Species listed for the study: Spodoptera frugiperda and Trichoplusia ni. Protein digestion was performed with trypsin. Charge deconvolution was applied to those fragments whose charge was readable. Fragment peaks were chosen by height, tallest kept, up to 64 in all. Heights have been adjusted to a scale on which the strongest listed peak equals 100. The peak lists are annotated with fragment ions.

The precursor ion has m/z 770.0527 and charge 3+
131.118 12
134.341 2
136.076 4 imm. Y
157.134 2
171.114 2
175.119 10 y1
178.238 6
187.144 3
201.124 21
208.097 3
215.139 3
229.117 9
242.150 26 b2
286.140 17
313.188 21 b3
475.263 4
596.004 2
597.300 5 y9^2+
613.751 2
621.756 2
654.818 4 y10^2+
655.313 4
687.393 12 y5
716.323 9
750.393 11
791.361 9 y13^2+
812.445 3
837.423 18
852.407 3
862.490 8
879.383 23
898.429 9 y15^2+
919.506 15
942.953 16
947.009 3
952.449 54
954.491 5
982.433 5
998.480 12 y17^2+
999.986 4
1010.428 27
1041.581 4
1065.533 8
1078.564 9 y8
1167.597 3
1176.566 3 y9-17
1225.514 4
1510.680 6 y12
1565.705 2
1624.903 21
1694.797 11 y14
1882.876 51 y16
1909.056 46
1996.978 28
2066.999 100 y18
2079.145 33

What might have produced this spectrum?
LQAISTLASDDDYLDENRLR
Reliability: 99%

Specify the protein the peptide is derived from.
Serine/threonine-protein kinase TOR (LOC113507623, A0A7E5WZH8, Trichoplusia ni), residues 1164 to 1183.

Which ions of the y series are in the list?
y1, y5, y8, y9, y10, y12, y13, y14, y15, y16, y17 and y18.